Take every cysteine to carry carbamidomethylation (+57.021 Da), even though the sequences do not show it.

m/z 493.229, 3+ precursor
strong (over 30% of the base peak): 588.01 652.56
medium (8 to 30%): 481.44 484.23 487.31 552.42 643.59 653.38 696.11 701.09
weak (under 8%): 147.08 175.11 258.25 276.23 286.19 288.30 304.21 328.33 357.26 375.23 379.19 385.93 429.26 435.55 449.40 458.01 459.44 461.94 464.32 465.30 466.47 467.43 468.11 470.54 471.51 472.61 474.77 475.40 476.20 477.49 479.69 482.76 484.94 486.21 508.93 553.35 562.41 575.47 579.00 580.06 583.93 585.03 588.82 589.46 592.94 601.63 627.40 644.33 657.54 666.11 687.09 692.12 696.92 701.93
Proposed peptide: SSEASVFDHLEEK
Assignment confidence: fairly confident
Next best: none in contention
Molecular formula: C63H96N16O25 | Calculated monoisotopic mass: 1476.6733 Da | Share of listed intensity explained: 57% | Cleavages seen: 6 of 12 | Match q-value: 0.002 | Protein's organism: Magallana gigas | Neutral mass: 1476.665 Da
Marked peaks: 459.44 (y(7)^2) | 508.93 (y(8)^2) | 552.42 (y(9)^2) | 588.01 (y(10)^2) | 652.56 (y(11)^2) | 696.11 (y(12)^2) | 175.11 (b(2)) | 375.23 (b(4)) | 643.59 (y(11)-18^2) | 286.19 (b(3)-18) | 487.31 (prec-18^3)

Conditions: The sample derives from Magallana gigas. Conditions of this sample: material: gill mitochondria; extract: phosphoprotein-enriched mitochondrial proteins. Enzyme: trypsin. Fragment m/z values are accurate only to about 0.5.